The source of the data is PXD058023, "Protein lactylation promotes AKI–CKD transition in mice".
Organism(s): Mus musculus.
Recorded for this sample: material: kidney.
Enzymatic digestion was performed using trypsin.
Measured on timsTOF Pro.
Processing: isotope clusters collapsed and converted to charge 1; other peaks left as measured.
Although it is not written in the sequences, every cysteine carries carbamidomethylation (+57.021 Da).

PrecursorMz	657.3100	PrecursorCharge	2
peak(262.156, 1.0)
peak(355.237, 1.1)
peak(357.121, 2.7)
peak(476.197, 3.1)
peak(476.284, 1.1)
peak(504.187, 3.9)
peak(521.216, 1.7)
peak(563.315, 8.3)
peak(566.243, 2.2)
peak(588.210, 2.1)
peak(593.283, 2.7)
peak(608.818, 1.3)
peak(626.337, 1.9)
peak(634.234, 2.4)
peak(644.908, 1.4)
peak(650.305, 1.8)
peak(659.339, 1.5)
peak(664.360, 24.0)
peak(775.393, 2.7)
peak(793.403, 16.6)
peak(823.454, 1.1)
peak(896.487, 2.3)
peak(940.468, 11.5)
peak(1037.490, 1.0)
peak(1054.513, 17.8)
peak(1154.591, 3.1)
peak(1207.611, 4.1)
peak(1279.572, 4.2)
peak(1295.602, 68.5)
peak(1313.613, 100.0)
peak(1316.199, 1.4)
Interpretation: QMNFETSK(hib)SR
Estimated probability: 90%
Modified residues: hydroxyisobutyrylation on K8
Formula: C54H88N16O20S
Precursor error: -2.1 ppm
Protein: Non-selective voltage-gated ion channel VDAC1 (Vdac1, Q60932)
Residues: 167-176
Organism: Mus musculus
Measured neutral mass: 1312.605 Da
Marked peaks: 262.156 -> y2 | 357.121 -> b3-17 | 476.284 -> y3 | 504.187 -> b4-17 | 521.216 -> b4 | 563.315 -> y4 | 593.283 -> y9^2+ | 664.360 -> y5 | 775.393 -> y6-18 | 793.403 -> y6 | 940.468 -> y7 | 1037.490 -> y8-17 | 1054.513 -> y8 | 1313.613 -> parent